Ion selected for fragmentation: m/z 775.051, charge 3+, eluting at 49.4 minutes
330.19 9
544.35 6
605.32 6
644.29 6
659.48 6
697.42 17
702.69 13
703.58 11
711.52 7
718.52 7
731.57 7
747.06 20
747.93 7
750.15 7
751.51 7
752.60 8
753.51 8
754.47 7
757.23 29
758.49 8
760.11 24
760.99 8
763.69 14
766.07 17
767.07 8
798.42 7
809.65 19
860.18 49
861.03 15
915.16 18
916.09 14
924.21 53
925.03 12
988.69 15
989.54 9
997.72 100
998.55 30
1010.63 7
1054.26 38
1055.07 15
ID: TDIFQTVDLWEGKDMAAVQR
Confidence: secure, 99%
Modified residues: none
Calculated mass: 2322.1314 Da
Share of listed intensity explained: 54%
Backbone bonds with an ion: 8 of 19
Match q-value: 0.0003
Termini: one end was not made by the enzyme
Residues whose order the peaks leave open: T1-D2, L9-M15, A16-R20
Peak labels:
  330.19 b3
  544.35 y5
  605.32 b5
  702.69 y12^2+
  758.49 b13-18^2+
  760.11 y13^2+
  809.65 y14^2+
  860.18 y15^2+
  915.16 y16-18^2+
  924.21 y16^2+
  988.69 y17-18^2+
  997.72 y17^2+
  1054.26 y18^2+

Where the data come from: Peptides were fragmented with CID and the spectra were recorded on Orbitrap Fusion ETD. MS2 resolution: low (0.5 m/z tolerance). Source: synthetic peptides.